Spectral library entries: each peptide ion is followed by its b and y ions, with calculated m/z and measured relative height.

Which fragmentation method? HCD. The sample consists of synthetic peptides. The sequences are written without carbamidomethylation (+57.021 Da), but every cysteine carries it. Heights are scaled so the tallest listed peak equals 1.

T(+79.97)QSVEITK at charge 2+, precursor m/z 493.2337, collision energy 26
147.113 ... 0.340 y1 | 248.160 ... 0.370 y2 | 310.080 ... 0.070 b2 | 361.245 ... 0.210 y3 | 402.727 ... 0.130 y7++ | 490.287 ... 0.310 y4 | 589.356 ... 0.310 y5 | 676.388 ... 1.000 y6
804.446 ... 0.160 y7

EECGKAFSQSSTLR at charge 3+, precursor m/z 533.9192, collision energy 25
175.119 ... 0.040 y1 | 238.645 ... 0.020 y4++ | 259.092 ... 0.110 b2 | 282.161 ... 0.060 y5++ | 288.203 ... 0.040 y2 | 346.190 ... 0.050 y6++ | 389.251 ... 0.140 y3 | 389.706 ... 0.060 y7++
419.123 ... 0.020 b3 | 455.192 ... 0.020 b8++ | 463.241 ... 0.020 y8++ | 476.283 ... 0.400 y4 | 562.807 ... 0.050 y10++ | 563.315 ... 1.000 y5 | 591.317 ... 0.480 y11++ | 671.333 ... 0.690 y12++
675.277 ... 0.010 b6 | 691.373 ... 0.180 y6 | 735.854 ... 0.040 y13++ | 778.405 ... 0.120 y7 | 822.345 ... 0.020 b7 | 909.377 ... 0.010 b8 | 925.474 ... 0.030 y8 | 996.511 ... 0.030 y9

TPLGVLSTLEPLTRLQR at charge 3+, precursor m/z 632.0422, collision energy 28
175.119 ... 0.018 y1 | 199.108 ... 0.164 b2 | 312.192 ... 0.127 b3 | 369.213 ... 0.109 b4 | 442.277 ... 0.146 y7++ | 468.282 ... 0.127 b5 | 506.799 ... 0.018 y8++ | 563.341 ... 0.073 y9++
581.366 ... 0.055 b6 | 613.864 ... 0.109 y10++ | 657.380 ... 0.527 y11++ | 713.922 ... 0.818 y12++ | 763.457 ... 0.200 y13++ | 791.967 ... 1.000 y14++ | 848.509 ... 0.527 y15++ | 897.036 ... 0.055 y16++

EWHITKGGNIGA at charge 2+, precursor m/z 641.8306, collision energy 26
260.160 ... 0.110 y3 | 316.129 ... 0.090 b2 | 453.188 ... 0.580 b3 | 484.270 ... 1.000 y10++ | 512.254 ... 0.110 b9++ | 566.272 ... 0.200 b4 | 568.796 ... 0.300 b10++ | 577.309 ... 0.220 y11++
616.341 ... 0.130 y7 | 717.389 ... 0.780 y8 | 830.473 ... 0.550 y9 | 967.532 ... 0.270 y10 | 1023.501 ... 0.120 b9

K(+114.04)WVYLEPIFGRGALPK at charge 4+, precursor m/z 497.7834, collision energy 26
244.166 ... 0.080 y2 | 349.719 ... 0.020 y7++ | 352.550 ... 0.270 y10+++ | 402.724 ... 0.010 b5++ | 423.253 ... 0.090 y8++ | 429.224 ... 0.050 b2 | 467.245 ... 0.020 b6++ | 479.795 ... 0.050 y9++
487.614 ... 0.010 y13+++ | 528.322 ... 1.000 y10++ | 592.843 ... 0.140 y11++ | 649.385 ... 0.100 y12++ | 691.356 ... 0.180 b4 | 730.917 ... 0.090 y13++ | 804.440 ... 0.150 b5 | 845.499 ... 0.030 y8
933.483 ... 0.060 b6

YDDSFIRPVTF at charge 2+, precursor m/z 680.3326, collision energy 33
166.086 ... 0.420 y1 | 267.134 ... 0.430 y2 | 279.098 ... 0.590 b2 | 394.124 ... 0.300 b3 | 449.209 ... 0.050 b7++ | 463.255 ... 0.180 y4 | 481.157 ... 0.100 b4 | 597.793 ... 0.020 b10++
619.356 ... 0.750 y5 | 628.225 ... 0.060 b5 | 732.440 ... 0.890 y6 | 879.509 ... 0.560 y7 | 897.410 ... 0.330 b7 | 966.541 ... 0.710 y8 | 1081.568 ... 1.000 y9 | 1093.531 ... 0.200 b9
1194.579 ... 0.070 b10 | 1196.595 ... 0.460 y10

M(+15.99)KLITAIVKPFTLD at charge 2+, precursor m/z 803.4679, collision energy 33
247.129 ... 0.050 y2 | 276.138 ... 0.740 b2 | 348.177 ... 0.050 y3 | 389.222 ... 1.000 b3 | 495.245 ... 0.020 y4 | 502.306 ... 0.310 b4 | 556.349 ... 0.010 b10++ | 592.298 ... 0.540 y5
603.353 ... 0.070 b5 | 674.391 ... 0.100 b6 | 680.407 ... 0.020 b12++ | 720.393 ... 0.320 y6 | 729.950 ... 0.020 y13++ | 736.949 ... 0.010 b13++ | 787.475 ... 0.110 b7 | 819.461 ... 0.150 y7
886.543 ... 0.090 b8 | 932.545 ... 0.110 y8 | 1003.582 ... 0.130 y9 | 1014.638 ... 0.020 b9 | 1104.630 ... 0.310 y10 | 1217.714 ... 0.190 y11 | 1330.798 ... 0.100 y12

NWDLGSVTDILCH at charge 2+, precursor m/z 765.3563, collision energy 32
156.077 ... 0.360 y1 | 301.130 ... 1.000 b2 | 316.107 ... 0.600 y2 | 416.156 ... 0.790 b3 | 429.191 ... 0.440 y3 | 529.241 ... 0.070 b4 | 542.276 ... 0.180 y4 | 586.262 ... 0.040 b5
657.302 ... 0.160 y5 | 673.294 ... 0.020 b6 | 758.350 ... 0.350 y6 | 857.419 ... 0.160 y7 | 944.451 ... 0.190 y8 | 1001.472 ... 0.620 y9 | 1114.556 ... 0.250 y10 | 1229.583 ... 0.390 y11

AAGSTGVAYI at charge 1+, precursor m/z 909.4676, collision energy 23
287.135 ... 0.030 b4 | 295.165 ... 0.060 y2 | 366.202 ... 0.040 y3 | 388.183 ... 0.040 b5 | 445.204 ... 0.110 b6 | 465.271 ... 0.040 y4 | 522.292 ... 0.090 y5 | 544.273 ... 0.850 b7
615.310 ... 1.000 b8 | 623.340 ... 0.140 y6 | 710.372 ... 0.040 y7 | 767.393 ... 0.100 y8 | 778.373 ... 0.820 b9

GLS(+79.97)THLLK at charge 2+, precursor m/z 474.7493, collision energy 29
147.113 ... 1.000 y1 | 171.113 ... 0.330 b2 | 255.674 ... 0.030 y4++ | 260.197 ... 0.570 y2 | 306.197 ... 0.030 y5++ | 338.111 ... 0.030 b3 | 373.281 ... 0.340 y3 | 389.697 ... 0.060 y6++
510.340 ... 0.330 y4 | 576.218 ... 0.050 b5 | 611.388 ... 0.630 y5 | 689.302 ... 0.080 b6 | 778.386 ... 0.450 y6 | 802.386 ... 0.030 b7

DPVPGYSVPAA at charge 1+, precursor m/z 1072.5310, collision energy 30
213.087 ... 0.263 b2 | 258.145 ... 1.000 y3 | 312.155 ... 0.671 b3 | 357.213 ... 0.211 y4 | 409.208 ... 0.171 b4 | 466.230 ... 0.171 b5 | 629.293 ... 0.395 b6 | 716.325 ... 0.421 b7
761.383 ... 0.842 y8 | 815.393 ... 0.553 b8

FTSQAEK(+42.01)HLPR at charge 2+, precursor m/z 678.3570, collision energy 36
175.119 ... 0.250 y1 | 249.123 ... 0.280 b2 | 272.172 ... 1.000 y2 | 346.714 ... 0.040 y5++ | 385.256 ... 0.370 y3 | 411.235 ... 0.040 y6++ | 446.754 ... 0.080 y7++ | 510.783 ... 0.020 y8++
522.315 ... 0.490 y4 | 554.299 ... 0.230 y9++ | 591.301 ... 0.010 b10++ | 604.823 ... 0.110 y10++ | 692.420 ... 0.490 y5 | 821.463 ... 0.560 y6 | 892.500 ... 0.950 y7 | 971.458 ... 0.040 b8
1020.559 ... 0.260 y8 | 1107.591 ... 0.790 y9 | 1208.638 ... 0.100 y10